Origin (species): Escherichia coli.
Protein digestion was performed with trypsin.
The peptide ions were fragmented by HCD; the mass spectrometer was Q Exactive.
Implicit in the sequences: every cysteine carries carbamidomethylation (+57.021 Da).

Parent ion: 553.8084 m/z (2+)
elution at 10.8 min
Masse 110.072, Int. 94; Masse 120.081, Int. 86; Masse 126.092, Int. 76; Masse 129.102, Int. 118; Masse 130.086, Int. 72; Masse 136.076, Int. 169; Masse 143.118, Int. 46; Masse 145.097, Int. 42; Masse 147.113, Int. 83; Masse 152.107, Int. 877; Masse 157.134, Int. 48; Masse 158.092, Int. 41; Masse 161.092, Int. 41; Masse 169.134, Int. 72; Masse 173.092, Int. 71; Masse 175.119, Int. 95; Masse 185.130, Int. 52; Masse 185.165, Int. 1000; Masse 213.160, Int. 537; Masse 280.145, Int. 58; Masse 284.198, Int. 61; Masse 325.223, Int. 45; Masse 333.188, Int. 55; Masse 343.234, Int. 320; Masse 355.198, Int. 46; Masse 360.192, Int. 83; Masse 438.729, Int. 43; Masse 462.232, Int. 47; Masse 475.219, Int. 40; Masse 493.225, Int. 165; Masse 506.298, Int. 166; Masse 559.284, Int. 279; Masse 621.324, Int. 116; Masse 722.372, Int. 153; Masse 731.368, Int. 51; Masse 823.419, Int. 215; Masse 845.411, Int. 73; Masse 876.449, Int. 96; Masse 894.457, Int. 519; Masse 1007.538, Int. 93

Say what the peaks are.
* 147.113 = y1
* 343.234 = y2
* 506.298 = y3
* 621.324 = y4
* 722.372 = y5
* 823.419 = y6
* 894.457 = y7
* 1007.538 = y8
* 213.160 = b2
* 284.198 = b3
* 129.102 = y1-H2O
* 130.086 = y1-NH3
* 325.223 = y2-H2O
* 876.449 = y7-H2O
* 438.729 = y7-H2O²⁺
* 185.165 = a2
* 145.097 = AT-CO internal
* 157.134 = LA-CO internal
* 173.092 = AT internal
* 185.130 = LA internal
* 360.192 = YK(cr) internal
* 475.219 = DYK(cr) internal
* 136.076 = imm. Y

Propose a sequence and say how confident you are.
VLATTDYK(cr)K
P(correct): 0.99

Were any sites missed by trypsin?
No.

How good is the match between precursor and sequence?
The calculated value is m/z 553.8082, and the resulting error is +0.3 ppm.

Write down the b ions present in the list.
b2 and b3.

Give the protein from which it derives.
Free methionine-R-sulfoxide reductase (msrC, P76270), residues 150 to 158.